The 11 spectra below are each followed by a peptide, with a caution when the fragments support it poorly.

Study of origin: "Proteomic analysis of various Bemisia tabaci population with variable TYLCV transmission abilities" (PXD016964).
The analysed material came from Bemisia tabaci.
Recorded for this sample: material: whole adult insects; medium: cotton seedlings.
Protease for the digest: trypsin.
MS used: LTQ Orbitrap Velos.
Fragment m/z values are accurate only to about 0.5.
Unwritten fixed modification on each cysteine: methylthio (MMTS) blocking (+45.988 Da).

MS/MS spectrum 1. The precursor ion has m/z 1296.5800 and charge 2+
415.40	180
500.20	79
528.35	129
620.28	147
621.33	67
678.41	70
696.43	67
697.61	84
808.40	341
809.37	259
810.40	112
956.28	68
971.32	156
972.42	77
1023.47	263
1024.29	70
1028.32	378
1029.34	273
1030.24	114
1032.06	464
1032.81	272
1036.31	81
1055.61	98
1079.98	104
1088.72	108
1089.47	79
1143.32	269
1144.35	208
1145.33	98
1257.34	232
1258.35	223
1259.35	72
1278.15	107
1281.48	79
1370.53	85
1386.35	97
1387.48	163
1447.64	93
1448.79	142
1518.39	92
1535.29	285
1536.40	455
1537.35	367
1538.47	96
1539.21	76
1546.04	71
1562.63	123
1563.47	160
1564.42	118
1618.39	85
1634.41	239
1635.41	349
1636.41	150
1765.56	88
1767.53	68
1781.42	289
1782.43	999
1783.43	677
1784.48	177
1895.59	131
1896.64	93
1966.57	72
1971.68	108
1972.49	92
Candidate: LWDIPAIFVCENN[+0.9840]GYGMGTSAER selected as M+2
Confidence: high, 90%
Chemical formula: C113H168N28O36S3
Monoisotopic mass: 2589.1338 Da
Labelled peaks:
500.20 a_4
528.35 b_4
620.28 y_6
621.33 y_6 M+1
678.41 b_6-H2O
696.43 b_6
808.40 y_8
956.28 b_8
971.32 y_9
972.42 y_9 M+1
1028.32 y_10
1029.34 y_10 M+1
1032.06 y_19(2+)
1055.61 b_9
1088.72 y_20(2+)
1143.32 y_11
1144.35 y_11 M+1
1257.34 y_12
1258.35 y_12 M+1
1386.35 y_13
1447.64 b_12
1518.39 y_14-NH3
1535.29 y_14
1562.63 b_13
1634.41 y_15
1765.56 b_15-NH3
1781.42 y_16
1782.43 b_15
1783.43 b_15 M+1

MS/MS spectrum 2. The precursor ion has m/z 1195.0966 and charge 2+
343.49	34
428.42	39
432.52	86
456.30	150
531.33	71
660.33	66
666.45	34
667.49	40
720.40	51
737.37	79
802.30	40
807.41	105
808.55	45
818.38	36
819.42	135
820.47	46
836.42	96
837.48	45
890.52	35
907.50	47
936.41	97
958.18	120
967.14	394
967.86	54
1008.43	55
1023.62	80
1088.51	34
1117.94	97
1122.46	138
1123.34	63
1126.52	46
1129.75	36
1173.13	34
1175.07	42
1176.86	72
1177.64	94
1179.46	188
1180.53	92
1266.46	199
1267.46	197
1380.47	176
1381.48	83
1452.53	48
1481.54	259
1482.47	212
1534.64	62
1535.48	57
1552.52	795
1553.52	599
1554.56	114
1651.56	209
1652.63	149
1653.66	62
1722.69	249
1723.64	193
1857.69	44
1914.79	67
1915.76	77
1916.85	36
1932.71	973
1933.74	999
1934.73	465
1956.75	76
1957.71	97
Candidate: NNNIPIAVATNSGGEEFEVVSAR selected as M+1
Confidence: very high, 99%
Chemical formula: C101H162N30O37
Monoisotopic mass: 2387.1717 Da
Labelled peaks:
456.30 b_4
531.33 y_5
660.33 y_6
666.45 b_6
720.40 b_7-NH3
737.37 b_7
807.41 y_7
808.55 y_7 M+1
818.38 b_8-H2O
819.42 b_8-NH3
820.47 b_8-NH3 M+1
836.42 b_8
837.48 b_8 M+1
890.52 b_9-NH3
907.50 b_9
936.41 y_8
967.14 y_19(2+)
1008.43 b_10
1023.62 y_20(2+)
1122.46 y_10 or b_11
1179.46 y_11
1180.53 y_11 M+1
1266.46 y_12 or b_13
1380.47 y_13
1381.48 y_13 M+1
1452.53 b_15
1481.54 y_14
1482.47 y_14 M+1
1534.64 y_15-H2O
1552.52 y_15
1553.52 y_15 M+1
1651.56 y_16
1652.63 y_16 M+1
1722.69 y_17
1723.64 y_17 M+1
1857.69 b_18
1914.79 y_19-H2O
1932.71 y_19
1933.74 y_19 M+1
1956.75 b_19
1957.71 b_19 M+1

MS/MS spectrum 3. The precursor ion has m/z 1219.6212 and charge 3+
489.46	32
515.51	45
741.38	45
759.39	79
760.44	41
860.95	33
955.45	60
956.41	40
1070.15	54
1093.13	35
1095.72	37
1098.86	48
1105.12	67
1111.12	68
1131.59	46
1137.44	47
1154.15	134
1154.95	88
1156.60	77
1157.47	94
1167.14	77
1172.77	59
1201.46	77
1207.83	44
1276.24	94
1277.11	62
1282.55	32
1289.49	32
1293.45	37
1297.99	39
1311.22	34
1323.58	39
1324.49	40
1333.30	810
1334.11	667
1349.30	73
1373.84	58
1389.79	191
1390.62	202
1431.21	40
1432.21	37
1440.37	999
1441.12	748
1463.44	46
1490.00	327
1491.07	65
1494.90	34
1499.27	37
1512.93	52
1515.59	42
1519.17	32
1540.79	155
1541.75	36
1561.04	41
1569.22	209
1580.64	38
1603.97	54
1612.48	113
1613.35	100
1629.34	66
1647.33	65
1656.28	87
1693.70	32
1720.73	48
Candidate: VFVSSGTVTINEDSSVQVLAEEAHPVENLDLSAAK selected as M+1
Confidence: low, 55%
Could also be: VFVSSGTVTIN[+0.9840]EDSSVQVLAEEAHPVENLDLSAAK (very low, 20%)
Labelled peaks under the best match:
1154.15 y_22(2+)
1276.24 y_24(2+) or y_12-NH3
1293.45 y_12
1333.30 y_25(2+)
1349.30 b_13
1389.79 y_26(2+)
1440.37 y_27(2+)
1490.00 y_28(2+)
1569.22 y_30(2+)
1612.48 y_31(2+)
1656.28 y_32(2+)
1693.70 y_16

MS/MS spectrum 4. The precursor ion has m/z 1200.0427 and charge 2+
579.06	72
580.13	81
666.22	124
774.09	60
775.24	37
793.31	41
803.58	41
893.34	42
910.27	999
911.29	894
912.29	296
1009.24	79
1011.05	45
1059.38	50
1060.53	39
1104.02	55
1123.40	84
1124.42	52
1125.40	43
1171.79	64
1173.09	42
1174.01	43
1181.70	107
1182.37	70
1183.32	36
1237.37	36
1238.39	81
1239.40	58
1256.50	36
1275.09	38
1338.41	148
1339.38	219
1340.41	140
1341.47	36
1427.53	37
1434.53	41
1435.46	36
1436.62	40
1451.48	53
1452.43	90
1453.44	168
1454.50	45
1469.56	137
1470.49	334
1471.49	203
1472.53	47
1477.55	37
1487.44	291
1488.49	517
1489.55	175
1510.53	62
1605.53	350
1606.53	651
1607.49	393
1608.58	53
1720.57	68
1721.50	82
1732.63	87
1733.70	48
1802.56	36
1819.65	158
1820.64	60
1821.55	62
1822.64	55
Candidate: SSSVSETNPGLTNN[+0.9840]VPFSPDACK selected as M+1
Confidence: low, 45%
Could also be: SSSVSETNPGLTN[+0.9840]NVPFSPDACK selected as M+1 (very low, 25%); SSSVSETN[+0.9840]PGLTNNVPFSPDACK selected as M+1 (very low, 15%)
Labelled peaks under the best match:
579.06 y_5
666.22 y_6
774.09 b_8-H2O
910.27 y_8
1009.24 y_9
1059.38 b_11
1060.53 b_11 M+1
1238.39 y_11
1239.40 y_11 M+1
1256.50 b_13-H2O
1339.38 y_12
1340.41 y_12 M+1
1434.53 y_13-H2O
1452.43 y_13
1470.49 b_15-H2O
1488.49 b_15
1489.55 b_15 M+1
1606.53 y_15
1607.49 y_15 M+1
1720.57 y_16
1721.50 y_16 M+1
1732.63 b_17
1733.70 b_17 M+1
1802.56 b_18-NH3
1819.65 b_18
1820.64 b_18 M+1

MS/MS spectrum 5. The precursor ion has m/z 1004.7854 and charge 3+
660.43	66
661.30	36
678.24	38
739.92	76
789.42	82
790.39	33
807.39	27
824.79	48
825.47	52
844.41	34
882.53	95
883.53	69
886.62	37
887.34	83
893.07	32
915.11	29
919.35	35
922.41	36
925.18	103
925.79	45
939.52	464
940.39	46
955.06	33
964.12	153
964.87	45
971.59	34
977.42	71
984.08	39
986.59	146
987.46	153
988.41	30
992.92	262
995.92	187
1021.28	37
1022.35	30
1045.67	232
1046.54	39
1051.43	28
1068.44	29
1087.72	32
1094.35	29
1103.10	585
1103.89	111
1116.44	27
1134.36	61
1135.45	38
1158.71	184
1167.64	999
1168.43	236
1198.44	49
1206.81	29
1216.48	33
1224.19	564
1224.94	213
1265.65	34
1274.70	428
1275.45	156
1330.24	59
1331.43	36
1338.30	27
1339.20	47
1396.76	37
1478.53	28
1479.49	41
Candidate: GYDQTLEDVLNDAVFDEDHDEM[+15.9949]VVVK selected as M+1
Confidence: very high, 98%
Chemical formula: C129H195N31O50S
Monoisotopic mass: 3010.3390 Da
Labelled peaks:
678.24 b_6
789.42 y_13(2+) or b_7-H2O
807.39 b_7
882.53 y_15(2+)
922.41 b_8
939.52 y_16(2+)
995.92 y_17(2+)
1045.67 y_18(2+)
1103.10 y_19(2+)
1158.71 y_20-H2O(2+)
1167.64 y_20(2+)
1216.48 y_10
1224.19 y_21(2+)
1274.70 y_22(2+)
1478.53 y_12

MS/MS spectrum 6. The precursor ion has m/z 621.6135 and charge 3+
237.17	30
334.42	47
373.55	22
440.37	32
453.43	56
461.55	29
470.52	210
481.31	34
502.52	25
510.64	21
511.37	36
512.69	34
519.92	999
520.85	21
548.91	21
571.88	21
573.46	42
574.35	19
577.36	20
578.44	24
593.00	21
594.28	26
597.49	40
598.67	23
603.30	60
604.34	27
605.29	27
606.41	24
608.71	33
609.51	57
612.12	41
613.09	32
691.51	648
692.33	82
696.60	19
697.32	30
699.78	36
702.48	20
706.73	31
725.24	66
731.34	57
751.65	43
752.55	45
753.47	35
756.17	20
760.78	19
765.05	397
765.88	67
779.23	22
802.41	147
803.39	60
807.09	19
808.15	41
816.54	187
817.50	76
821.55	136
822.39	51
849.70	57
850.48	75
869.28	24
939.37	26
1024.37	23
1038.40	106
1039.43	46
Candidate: YGLFPETECHPTFFK selected as M+1
Confidence: very high, 99%
Chemical formula: C88H120N18O23S2
Monoisotopic mass: 1860.8215 Da
Labelled peaks:
481.31 b_4
691.51 y_11(2+)
765.05 y_12(2+)
821.55 y_13(2+)

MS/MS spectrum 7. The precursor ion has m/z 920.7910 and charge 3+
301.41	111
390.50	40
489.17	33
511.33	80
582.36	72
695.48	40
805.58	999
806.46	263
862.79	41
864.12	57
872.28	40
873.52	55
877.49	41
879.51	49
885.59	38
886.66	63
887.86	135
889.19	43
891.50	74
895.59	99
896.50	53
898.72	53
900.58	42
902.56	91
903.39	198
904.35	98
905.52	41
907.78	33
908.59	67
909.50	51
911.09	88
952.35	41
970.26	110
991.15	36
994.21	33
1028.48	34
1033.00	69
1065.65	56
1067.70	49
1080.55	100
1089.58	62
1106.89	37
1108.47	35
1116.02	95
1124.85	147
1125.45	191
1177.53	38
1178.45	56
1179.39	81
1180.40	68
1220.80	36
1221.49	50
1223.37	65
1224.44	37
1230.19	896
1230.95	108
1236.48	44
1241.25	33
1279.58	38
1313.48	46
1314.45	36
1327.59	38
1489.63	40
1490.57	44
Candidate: YVDTFTDQPGVQFYTTNSLAPIPGK selected as M+1
Confidence: high, 90%
Chemical formula: C127H187N29O40
Monoisotopic mass: 2758.3490 Da
Labelled peaks:
301.41 y_3
511.33 y_5
582.36 y_6
695.48 y_7
879.51 y_9-NH3
895.59 y_17(2+)
952.35 b_8-H2O
970.26 b_8
1033.00 b_18(2+)
1080.55 y_11-H2O or b_19-H2O(2+)
1089.58 b_19(2+)
1116.02 b_20-H2O(2+)
1125.45 b_20(2+)
1230.19 b_22(2+)

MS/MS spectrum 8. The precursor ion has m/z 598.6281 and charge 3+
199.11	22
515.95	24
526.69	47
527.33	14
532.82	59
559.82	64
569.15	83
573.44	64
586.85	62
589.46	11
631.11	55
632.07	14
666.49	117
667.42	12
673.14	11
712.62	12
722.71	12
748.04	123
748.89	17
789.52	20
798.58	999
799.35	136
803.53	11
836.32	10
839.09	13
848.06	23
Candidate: VVTYADN[+0.9840]GHGFEAVVSK
Confidence: high, 95%
Chemical formula: C80H120N20O27
Monoisotopic mass: 1792.8632 Da
Labelled peaks:
199.11 b_2
515.95 y_10(2+)
532.82 y_15(3+)
666.49 y_13(2+)
748.04 y_14(2+)
789.52 y_15-H2O(2+)
798.58 y_15(2+)
848.06 y_16(2+)

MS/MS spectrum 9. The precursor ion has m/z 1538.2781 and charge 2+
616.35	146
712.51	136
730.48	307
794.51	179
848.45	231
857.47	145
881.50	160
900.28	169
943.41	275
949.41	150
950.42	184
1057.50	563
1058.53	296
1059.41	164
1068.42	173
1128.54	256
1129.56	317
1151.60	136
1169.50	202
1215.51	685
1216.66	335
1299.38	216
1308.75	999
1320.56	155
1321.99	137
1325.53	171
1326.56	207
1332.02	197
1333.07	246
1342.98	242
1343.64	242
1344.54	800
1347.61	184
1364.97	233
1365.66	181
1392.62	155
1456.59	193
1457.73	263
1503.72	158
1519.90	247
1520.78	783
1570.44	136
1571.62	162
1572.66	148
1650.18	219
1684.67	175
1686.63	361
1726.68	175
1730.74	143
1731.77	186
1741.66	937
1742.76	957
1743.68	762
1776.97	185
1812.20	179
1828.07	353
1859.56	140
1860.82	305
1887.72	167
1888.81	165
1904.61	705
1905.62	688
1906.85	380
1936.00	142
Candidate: TPFLPFFVGYYGNN[+0.9840]IQSANNVNSVALAR selected as M+1
Confidence: low, 45%
Could also be: TPFLPFFVGYYGNNIQ[+0.9840]SANNVNSVALAR selected as M+1 (very low, 30%); TPFLPFFVGYYGN[+0.9840]NIQSANNVNSVALAR selected as M+1 (very low, 10%)
Labelled peaks under the best match:
616.35 y_6
730.48 y_7
943.41 y_9
949.41 b_8
1057.50 y_10
1058.53 y_10 M+1
1128.54 y_11
1151.60 b_10-H2O
1169.50 b_10
1215.51 y_12
1216.66 y_12 M+1
1308.75 y_24(2+)
1325.53 y_13-H2O
1326.56 y_13-NH3
1343.64 y_13
1365.66 y_25(2+)
1456.59 y_14
1503.72 b_13
1571.62 y_15
1572.66 y_15 M+1
1731.77 b_15
1742.76 y_17
1743.68 y_17 M+1

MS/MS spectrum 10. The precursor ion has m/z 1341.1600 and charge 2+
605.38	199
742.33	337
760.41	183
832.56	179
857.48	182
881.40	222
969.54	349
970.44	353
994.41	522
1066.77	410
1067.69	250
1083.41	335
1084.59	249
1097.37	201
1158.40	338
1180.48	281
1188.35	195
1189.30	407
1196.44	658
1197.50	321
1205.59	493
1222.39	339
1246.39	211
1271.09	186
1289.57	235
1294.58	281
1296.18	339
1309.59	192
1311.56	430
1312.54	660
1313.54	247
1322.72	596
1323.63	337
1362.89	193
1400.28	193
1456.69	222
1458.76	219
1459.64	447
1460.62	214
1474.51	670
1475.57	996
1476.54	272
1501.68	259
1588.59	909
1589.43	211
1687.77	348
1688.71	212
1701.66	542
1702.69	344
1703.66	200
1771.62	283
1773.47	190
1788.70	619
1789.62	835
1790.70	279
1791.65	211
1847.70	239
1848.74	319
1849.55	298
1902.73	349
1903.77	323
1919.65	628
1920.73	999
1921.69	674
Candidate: TSDLMLVMSNLYDLN[+0.9840]HGSLIMSPK selected as M+1
Confidence: moderate, 80%
Could also be: TSDLMLVMSNLYDLNHGSLIMSPK selected as M+2 (very low, 5%)
Either deamidation, or the instrument picked a heavier isotope.
Labelled peaks under the best match:
742.33 b_7-H2O
760.41 b_7
832.56 y_8
969.54 y_9
1066.77 y_19(2+)
1188.35 b_11-NH3
1189.30 y_21(2+)
1205.59 b_11
1246.39 y_22(2+)
1294.58 y_12-H2O
1312.54 y_12
1313.54 y_12 M+1
1475.57 y_13
1476.54 y_13 M+1
1588.59 y_14
1589.43 y_14 M+1
1702.69 y_15
1703.66 y_15 M+1
1789.62 y_16
1790.70 y_16 M+1
1848.74 b_16
1849.55 b_16 M+1
1920.73 y_17
1921.69 y_17 M+1

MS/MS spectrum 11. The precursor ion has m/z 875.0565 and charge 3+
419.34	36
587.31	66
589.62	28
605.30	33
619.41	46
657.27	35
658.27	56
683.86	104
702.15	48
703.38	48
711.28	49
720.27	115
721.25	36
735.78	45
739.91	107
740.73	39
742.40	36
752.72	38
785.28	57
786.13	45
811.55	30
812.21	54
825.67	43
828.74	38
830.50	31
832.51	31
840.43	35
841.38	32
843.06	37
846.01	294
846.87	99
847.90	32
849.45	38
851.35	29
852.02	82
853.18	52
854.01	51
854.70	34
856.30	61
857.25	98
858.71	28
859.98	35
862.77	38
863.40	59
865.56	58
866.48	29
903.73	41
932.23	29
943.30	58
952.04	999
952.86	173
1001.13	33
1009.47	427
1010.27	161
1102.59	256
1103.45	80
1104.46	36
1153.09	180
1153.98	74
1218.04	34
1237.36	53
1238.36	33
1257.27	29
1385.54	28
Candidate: TSETWDPDPDLKPDANESAQSYR selected as M+1
Confidence: very high, 98%
Chemical formula: C111H164N30O44
Monoisotopic mass: 2621.1518 Da
Labelled peaks:
419.34 b_4
587.31 b_5-H2O
605.30 b_5
619.41 y_11(2+)
711.28 y_6
720.27 b_6
721.25 b_6 M+1
739.91 y_13(2+)
840.43 y_7
846.01 y_15(2+)
932.23 b_8
952.04 y_17(2+)
1009.47 y_18(2+)
1102.59 y_19(2+)
1153.09 y_20(2+)
1385.54 b_12